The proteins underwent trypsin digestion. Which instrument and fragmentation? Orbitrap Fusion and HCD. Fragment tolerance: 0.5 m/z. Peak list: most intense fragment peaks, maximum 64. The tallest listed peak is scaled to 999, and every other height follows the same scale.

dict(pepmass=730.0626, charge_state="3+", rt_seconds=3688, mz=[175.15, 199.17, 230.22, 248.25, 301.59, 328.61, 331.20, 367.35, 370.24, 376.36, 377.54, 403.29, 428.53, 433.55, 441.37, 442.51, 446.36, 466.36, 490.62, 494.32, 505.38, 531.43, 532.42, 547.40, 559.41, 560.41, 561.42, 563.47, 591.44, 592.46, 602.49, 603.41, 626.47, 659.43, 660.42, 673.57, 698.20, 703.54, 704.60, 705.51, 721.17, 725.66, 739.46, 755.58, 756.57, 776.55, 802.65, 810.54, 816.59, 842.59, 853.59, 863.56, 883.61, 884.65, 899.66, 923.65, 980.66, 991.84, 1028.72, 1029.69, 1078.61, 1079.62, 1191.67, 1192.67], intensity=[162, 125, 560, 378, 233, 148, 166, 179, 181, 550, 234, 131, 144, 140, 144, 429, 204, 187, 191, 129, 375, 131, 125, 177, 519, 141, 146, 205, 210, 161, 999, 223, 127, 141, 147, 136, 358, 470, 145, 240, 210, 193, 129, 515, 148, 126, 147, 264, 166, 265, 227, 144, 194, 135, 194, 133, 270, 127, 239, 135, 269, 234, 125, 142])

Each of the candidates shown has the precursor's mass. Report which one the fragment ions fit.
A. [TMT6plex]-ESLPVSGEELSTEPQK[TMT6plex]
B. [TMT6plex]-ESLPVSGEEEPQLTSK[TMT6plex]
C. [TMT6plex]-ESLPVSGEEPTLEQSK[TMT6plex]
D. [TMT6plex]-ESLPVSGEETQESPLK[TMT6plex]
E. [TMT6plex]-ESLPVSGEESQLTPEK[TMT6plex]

E, which is [TMT6plex]-ESLPVSGEESQLTPEK[TMT6plex]. Per candidate, the matched b and y ions number 9 for A, 9 for B, 9 for C, 9 for D and 13 for E.

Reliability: secure
Fragment annotation: 376.36 (y1); 505.38 (y2); 602.49 (y3); 703.54 (y4); 816.59 (y5); 446.36 (b2); 559.41 (b3); 755.58 (b5); 842.59 (b6); 899.66 (b7); 1028.72 (b8); 531.43 (a3); 560.41 (b3 isotope); 603.41 (y3 isotope); 704.60 (y4 isotope); 756.57 (b5 isotope); 1029.69 (b8 isotope)